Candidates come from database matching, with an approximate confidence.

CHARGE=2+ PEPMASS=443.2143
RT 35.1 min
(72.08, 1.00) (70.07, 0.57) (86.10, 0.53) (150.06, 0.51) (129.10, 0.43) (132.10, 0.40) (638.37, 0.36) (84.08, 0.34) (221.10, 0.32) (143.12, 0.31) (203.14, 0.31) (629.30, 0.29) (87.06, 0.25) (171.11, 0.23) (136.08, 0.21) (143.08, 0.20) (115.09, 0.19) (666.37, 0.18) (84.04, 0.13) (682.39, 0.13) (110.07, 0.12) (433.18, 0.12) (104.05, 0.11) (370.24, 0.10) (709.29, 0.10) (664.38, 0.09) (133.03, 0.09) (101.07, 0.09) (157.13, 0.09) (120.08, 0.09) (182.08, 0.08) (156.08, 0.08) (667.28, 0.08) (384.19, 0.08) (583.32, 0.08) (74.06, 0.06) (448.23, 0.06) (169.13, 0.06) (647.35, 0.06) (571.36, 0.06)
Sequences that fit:
1) AANPVGGHY [fairly confident]
Modified residues: none | Molecular formula: C39H56N12O12 | Monoisotopic mass: 884.4141 Da | Intensity explained: 36% | Backbone bonds with an ion: 4 of 8 | Neutral mass: 884.414 Da | Order not fixed by the main ion series: P4-V5, G6-H8
Assigned peaks: 72.08 [V immonium]; 70.07 [P immonium]; 629.30 [y6]; 87.06 [N immonium]; 136.08 [Y immonium]; 143.08 [b2]; 115.09 [a2]; 110.07 [H immonium]; 433.18 [y4]; 182.08 [y1]; 448.23 [int. PVGGH]

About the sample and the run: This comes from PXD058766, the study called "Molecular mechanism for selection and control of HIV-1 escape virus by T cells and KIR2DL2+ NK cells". The study's record names Homo sapiens and Human immunodeficiency virus 1. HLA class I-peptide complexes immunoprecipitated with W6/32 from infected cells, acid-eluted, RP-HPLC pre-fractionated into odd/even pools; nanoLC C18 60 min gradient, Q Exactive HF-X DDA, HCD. Sample details: strain: CD4.221-C*12:02; material: B lymphoblastoid cells; treatment: HIV-1 NL4-3 PolV472A infection; genotype: virus Pol V472A mutant; time: 3 days post infection; extract: HLA class I peptides (W6/32 immunoprecipitation); fraction: even fraction pool. The peptides were not produced by a protease digestion step.